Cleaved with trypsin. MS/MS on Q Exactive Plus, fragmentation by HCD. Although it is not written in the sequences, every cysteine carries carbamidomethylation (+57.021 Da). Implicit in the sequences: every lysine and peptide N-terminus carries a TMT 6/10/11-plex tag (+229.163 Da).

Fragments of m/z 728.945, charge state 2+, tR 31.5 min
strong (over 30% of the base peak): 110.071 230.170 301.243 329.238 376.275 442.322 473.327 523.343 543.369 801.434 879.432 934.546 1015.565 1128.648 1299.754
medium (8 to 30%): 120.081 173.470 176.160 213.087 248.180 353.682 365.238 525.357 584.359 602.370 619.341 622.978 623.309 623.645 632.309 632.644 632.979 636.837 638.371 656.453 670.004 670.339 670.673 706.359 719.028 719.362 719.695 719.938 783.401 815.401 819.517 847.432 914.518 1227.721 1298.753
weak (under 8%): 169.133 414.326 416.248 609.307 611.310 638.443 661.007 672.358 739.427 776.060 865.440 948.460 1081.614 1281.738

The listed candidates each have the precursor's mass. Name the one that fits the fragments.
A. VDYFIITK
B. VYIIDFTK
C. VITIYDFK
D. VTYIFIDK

C (VITIYDFK).

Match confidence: 99%
Peak assignments: 376.275: y1 +K; 523.343: y2 +F; 638.371: y3 +D; 801.434: y4 +Y; 914.518: y5 +I; 1015.565: y6 +T; 1128.648: y7 +I; 329.238: b1 +V; 442.322: b2 +I; 543.369: b3 +T; 656.453: b4 +I; 819.517: b5 +Y; 934.546: b6 +D; 1081.614: b7 +F; 525.357: b3-H2O; 638.443: b4-H2O; 301.243: a1; 414.326: a2; 719.938: parent-H2O^2; 120.081: immonium F; 230.170: cleaved tag